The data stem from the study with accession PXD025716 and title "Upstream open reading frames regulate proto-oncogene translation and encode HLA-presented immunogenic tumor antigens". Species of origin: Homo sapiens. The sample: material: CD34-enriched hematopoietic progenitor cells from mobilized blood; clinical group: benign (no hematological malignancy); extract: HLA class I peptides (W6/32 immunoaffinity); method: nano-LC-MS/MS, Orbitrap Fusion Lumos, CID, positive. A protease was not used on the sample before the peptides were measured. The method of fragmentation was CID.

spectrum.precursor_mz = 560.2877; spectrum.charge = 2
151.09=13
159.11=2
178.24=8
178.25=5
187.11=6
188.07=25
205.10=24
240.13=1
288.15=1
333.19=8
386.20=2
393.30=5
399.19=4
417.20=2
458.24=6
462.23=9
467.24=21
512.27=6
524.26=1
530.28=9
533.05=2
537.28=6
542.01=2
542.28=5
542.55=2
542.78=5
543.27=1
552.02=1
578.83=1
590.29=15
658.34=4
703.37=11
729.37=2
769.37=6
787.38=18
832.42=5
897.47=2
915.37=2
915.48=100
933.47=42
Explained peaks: a2 at 159.11; b2 at 187.11; y1 at 205.10; b3 at 288.15; y2 at 333.19; internal-QEK at 386.20; b4-H2O at 399.19; b4 at 417.20; y3 at 462.23; y7²⁺ at 467.24; b5-H2O at 512.27; b5 at 530.28; y4 at 590.29; b6 at 658.34; y5 at 703.37; b7-H2O at 769.37; b7 at 787.38; y6 at 832.42; b8-H2O at 897.47; b8 at 915.48; y7 at 933.47
Rank 1: SVTEIQEKW - 99%
Modifications: none
Explained intensity: 76%
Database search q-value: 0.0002
Species: Homo sapiens
Neutral mass: 1118.561 Da
Residues the ladder does not order: S1-V2